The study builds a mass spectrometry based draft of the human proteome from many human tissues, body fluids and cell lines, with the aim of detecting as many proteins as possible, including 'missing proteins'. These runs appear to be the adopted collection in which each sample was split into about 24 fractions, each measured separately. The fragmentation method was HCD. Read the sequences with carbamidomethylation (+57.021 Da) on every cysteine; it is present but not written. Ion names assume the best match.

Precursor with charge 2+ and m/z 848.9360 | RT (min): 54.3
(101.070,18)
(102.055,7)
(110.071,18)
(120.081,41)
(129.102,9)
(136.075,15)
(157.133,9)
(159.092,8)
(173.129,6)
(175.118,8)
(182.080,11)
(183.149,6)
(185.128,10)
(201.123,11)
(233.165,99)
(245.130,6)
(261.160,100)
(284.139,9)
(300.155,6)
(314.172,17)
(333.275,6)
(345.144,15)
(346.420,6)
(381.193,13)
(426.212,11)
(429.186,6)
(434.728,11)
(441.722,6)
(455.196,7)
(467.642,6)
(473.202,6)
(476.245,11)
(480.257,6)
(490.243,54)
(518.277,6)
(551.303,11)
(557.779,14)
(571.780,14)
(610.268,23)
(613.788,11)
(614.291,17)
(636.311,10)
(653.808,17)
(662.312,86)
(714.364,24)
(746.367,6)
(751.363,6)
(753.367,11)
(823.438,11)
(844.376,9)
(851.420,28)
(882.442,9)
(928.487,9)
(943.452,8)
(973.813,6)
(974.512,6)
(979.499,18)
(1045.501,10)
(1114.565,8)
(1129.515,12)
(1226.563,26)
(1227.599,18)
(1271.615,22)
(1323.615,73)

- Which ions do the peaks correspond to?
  {"182.080": "y1", "345.144": "y2", "473.202": "y3", "610.268": "y4", "844.376": "y6", "1129.515": "y8", "1226.563": "y9", "613.788": "y9^2", "1323.615": "y10", "662.312": "y10^2", "261.160": "b2", "455.196": "y3-H2O", "653.808": "y10-NH3^2", "233.165": "a2", "284.139": "internal PW", "381.193": "internal PPW", "429.186": "internal YHQ", "480.257": "internal PPWV", "714.364": "internal PPWVAY", "101.070": "imm(Q)", "110.071": "imm(H)", "120.081": "imm(F)", "136.075": "imm(Y)", "159.092": "imm(W)"}

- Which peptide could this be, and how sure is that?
  1) FLIPPWVAYHQYY 0.90